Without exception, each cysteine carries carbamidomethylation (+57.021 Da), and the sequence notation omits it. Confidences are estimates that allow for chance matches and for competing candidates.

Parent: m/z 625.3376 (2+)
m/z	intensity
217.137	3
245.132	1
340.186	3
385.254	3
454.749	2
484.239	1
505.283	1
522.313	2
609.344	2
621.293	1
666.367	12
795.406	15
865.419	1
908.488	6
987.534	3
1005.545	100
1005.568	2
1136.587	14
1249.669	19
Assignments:
* 1005.545 = y9
* 1249.669 = precursor
* 795.406 = y7
* 1136.587 = y10
* 666.367 = y6
* 908.488 = y8
* 385.254 = y3
* 340.186 = internal PLE
* 217.137 = a2
* 987.534 = y9-18
* 454.749 = y8^2
* 522.313 = y4
* 609.344 = y5
* 621.293 = internal PLEGSH
* 245.132 = b2
* 865.419 = b8
* 505.283 = y4-17
* 484.239 = internal PLEGS
Best candidate: IMPLEGSHPLR 0.99
Calculated monoisotopic mass: 1248.6649 Da
Error: -3.4 ppm
Matched intensity: 99%
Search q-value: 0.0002
Cleavage: one end was not made by the enzyme
Order not fixed by the main ion series: P9-R11

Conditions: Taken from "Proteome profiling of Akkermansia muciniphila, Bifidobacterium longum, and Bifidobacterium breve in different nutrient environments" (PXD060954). The biological material was derived from Akkermansia muciniphila ATCC BAA-835. Experimental condition: strain: ATCC BAA-835; treatment: monoculture; medium: BHI base medium; material: cell pellet; time: 24 h. The proteins had been digested by trypsin. Spectra from timsTOF Pro.